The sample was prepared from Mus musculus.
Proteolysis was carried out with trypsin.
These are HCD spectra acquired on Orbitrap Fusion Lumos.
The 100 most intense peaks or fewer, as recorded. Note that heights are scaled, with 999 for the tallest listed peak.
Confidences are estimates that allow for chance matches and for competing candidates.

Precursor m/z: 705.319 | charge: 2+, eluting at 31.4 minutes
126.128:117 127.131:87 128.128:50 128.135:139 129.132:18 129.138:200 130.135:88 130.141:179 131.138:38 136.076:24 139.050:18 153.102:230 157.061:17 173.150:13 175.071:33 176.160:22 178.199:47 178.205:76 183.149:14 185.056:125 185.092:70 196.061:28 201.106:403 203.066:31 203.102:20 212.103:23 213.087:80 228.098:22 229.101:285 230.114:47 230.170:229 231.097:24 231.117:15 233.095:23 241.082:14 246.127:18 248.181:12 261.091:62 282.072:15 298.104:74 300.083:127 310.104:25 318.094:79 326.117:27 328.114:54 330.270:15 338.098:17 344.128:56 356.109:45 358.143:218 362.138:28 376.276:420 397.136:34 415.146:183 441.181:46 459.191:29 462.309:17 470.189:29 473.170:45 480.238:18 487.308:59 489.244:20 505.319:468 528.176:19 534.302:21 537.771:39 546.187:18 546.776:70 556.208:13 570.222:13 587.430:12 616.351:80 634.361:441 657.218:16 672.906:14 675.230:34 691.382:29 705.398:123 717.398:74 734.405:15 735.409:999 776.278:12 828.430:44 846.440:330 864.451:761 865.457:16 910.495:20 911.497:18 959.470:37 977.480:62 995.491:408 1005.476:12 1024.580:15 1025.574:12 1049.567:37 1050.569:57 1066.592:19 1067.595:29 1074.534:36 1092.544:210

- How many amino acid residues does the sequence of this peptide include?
  A total of 10 residues.

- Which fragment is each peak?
  376.276 [y1 +K[TMT6plex]] | 505.319 [y2 +E] | 634.361 [y3 +E] | 735.409 [y4 +T] | 864.451 [y5 +E] | 995.491 [y6 +M] | 1092.544 [y7 +P] | 546.776 [y7++] | 203.066 [b2 +DS] | 318.094 [b3 +D] | 415.146 [b4 +P] | 546.187 [b5 +M] | 675.230 [b6 +E] | 776.278 [b7 +T] | 487.308 [y2-H2O] | 616.351 [y3-H2O] | 717.398 [y4-H2O] | 846.440 [y5-H2O] | 977.480 [y6-H2O] | 489.244 [y6-H2O++] | 1074.534 [y7-H2O] | 537.771 [y7-H2O++] | 185.056 [b2-H2O] | 300.083 [b3-H2O] | 397.136 [b4-H2O] | 528.176 [b5-H2O] | 657.218 [b6-H2O] | 175.071 [a2] | 185.092 [internal DP-CO] | 201.106 [internal PM-CO] | 203.102 [internal ET-CO] | 213.087 [internal DP] | 229.101 [internal PM] | 231.097 [internal ET] | 233.095 [internal ME-CO] | 261.091 [internal ME] | 344.128 [internal DPM] | 358.143 [internal PME] | 362.138 [internal MET] | 459.191 [internal PMET] | 473.170 [internal DPME] | 230.170 [tag ion] | 126.128 [reporter] | 127.131 [reporter] | 128.128 [reporter] | 128.135 [reporter] | 129.132 [reporter] | 129.138 [reporter] | 130.135 [reporter] | 130.141 [reporter] | 131.138 [reporter] | 865.457 [y5 isotope]

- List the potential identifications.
  * DSDPMETEEK[TMT6plex]: 99%

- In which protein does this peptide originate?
  26S proteasome non-ATPase regulatory subunit 1 (Psmd1, Q3TXS7), residues 293 to 302.